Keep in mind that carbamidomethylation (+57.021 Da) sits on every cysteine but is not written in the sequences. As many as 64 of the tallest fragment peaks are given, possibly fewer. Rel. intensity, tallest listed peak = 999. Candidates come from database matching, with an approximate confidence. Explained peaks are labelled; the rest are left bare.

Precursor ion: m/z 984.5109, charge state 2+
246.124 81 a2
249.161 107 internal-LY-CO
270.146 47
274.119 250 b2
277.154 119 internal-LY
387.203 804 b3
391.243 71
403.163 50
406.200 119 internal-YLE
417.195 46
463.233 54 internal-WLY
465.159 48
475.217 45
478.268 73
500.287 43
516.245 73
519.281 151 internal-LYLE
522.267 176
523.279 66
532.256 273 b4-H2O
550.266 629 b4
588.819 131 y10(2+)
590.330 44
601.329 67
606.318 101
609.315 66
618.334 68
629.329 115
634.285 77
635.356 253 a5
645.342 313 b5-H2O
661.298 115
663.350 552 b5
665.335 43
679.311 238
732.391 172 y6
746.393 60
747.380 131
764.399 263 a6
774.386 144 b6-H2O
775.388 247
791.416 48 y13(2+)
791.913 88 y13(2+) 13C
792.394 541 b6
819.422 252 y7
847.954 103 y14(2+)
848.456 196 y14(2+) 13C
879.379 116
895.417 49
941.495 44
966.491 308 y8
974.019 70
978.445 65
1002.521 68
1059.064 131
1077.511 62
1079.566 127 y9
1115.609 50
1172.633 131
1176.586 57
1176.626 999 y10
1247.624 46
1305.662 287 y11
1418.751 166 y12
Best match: SWLYLEPIFSSEDIIR - 99%
Modifications: none; Precursor error: +1.6 ppm; Share of listed intensity explained: 72%; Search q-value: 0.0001

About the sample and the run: This sample is of Adineta vaga origin. Experimental condition: material: whole animal soluble protein extract. The sample was digested using trypsin. Acquired on timsTOF Pro.